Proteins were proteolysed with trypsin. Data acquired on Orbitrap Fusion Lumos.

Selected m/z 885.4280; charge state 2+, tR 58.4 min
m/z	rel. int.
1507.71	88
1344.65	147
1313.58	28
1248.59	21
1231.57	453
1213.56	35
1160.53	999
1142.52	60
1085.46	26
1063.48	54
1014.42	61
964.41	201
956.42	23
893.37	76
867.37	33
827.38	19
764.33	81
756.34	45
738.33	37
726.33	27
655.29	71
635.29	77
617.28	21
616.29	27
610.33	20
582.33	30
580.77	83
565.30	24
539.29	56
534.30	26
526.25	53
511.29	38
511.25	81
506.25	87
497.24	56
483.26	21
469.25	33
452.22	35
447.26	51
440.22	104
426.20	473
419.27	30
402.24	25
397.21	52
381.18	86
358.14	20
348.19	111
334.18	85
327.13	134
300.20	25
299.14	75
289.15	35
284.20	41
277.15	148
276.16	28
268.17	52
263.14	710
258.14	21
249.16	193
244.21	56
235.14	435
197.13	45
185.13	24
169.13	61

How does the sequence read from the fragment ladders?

From precursor m/z 885.4280 and charge 2+, the neutral mass comes to 1768.841 Da.

In the y series, reading runs from the C-terminus and begins at water plus a proton (19.018):
y2 276.16: +257.14 = a gap that fits E + K, or R + T (order open)
y4 506.25: +230.09 = a gap that fits E + T, or M + V (order open)
y5 635.29: +129.04 = E
y6 764.33: +129.04 = E
y7 893.37: +129.04 = E
y8 964.41: +71.04 = A
y9 1063.48: +99.07 = V
y10 1160.53: +97.05 = P
y11 1231.57: +71.04 = A
y12 1344.65: +113.08 = L/I
y13 1507.71: +163.06 = Y
From the final y ion to the whole peptide (MH+): 262.14 = a gap that fits V + Y (order open)

The b series is read from the N-terminus and starts from a proton (1.007):
b2 263.14: +262.13 = a gap that fits V + Y (order open)
b3 426.20: +163.06 = Y
b4 539.29: +113.09 = L/I
b5 610.33: +71.04 = A

What the steps support is <gap 262.13>YLAPVAEEE<gap 230.09><gap 257.14>; they leave the rest open. L stands for leucine or isoleucine, which have the same mass.

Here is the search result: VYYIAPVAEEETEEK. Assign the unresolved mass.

The gap of 262.13 is VY, calculated 262.132.
The gap of 230.09 is TE, calculated 230.090.
The gap of 257.14 is EK, calculated 257.138.
Its calculated mass is 1768.841 Da, and the precursor gives 1768.841.

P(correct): 99%
Peak assignments: int. PV-28 = 169.13, int. IA = 185.13, int. PV = 197.13, a2 = 235.14, int. YI-28 = 249.16, y2-18 = 258.14, b2 = 263.14, int. APV = 268.17, y2 = 276.16, int. YI = 277.15, int. YY-28 = 299.14, int. YY = 327.13, int. YIA = 348.19, int. PVAE = 397.21, b3 = 426.20, int. YYI = 440.22, y4 = 506.25, int. YYIA = 511.25, a4 = 511.29, int. PVAEE = 526.25, b4 = 539.29, y10(2+) = 580.77, a5 = 582.33, b5 = 610.33, y11(2+) = 616.29, y5-18 = 617.28, y5 = 635.29, int. PVAEEE = 655.29, y6 = 764.33, y14-17(2+) = 827.38, y7 = 893.37, y8 = 964.41, y9 = 1063.48, y10-18 = 1142.52, y10 = 1160.53, y11-18 = 1213.56, y11 = 1231.57, y12 = 1344.65, y13 = 1507.71